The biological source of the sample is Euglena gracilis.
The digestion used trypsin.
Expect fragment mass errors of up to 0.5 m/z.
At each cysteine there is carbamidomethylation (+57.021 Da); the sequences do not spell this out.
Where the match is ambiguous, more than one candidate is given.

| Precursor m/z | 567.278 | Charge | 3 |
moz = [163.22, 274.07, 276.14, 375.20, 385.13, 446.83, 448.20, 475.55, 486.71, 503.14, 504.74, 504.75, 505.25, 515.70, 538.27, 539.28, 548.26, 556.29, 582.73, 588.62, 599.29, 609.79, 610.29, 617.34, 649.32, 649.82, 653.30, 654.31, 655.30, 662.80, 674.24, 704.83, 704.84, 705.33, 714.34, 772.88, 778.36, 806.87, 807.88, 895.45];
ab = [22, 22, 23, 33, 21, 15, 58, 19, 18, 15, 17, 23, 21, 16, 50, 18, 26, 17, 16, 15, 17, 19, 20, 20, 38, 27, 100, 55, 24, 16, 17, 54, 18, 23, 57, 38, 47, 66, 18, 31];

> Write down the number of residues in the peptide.
14 residues in total.

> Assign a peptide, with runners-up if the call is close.
SGEETTSLK(+114.04)DYVTR
Certainty: 0.99
Not ruled out: nothing close

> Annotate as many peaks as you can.
653.30 y5
806.87 y13++
448.20 y6++
714.34 y11++
654.31 y5 13C
538.27 y4
778.36 y12++
649.32 y10++
375.20 y3
895.45 y6
548.26 y8++
504.75 y7++
276.14 y2
274.07 b3
385.13 b4-H2O
539.28 y4 13C
674.24 b7-H2O
599.29 y9++
515.70 b9-NH3++ or b9-H2O++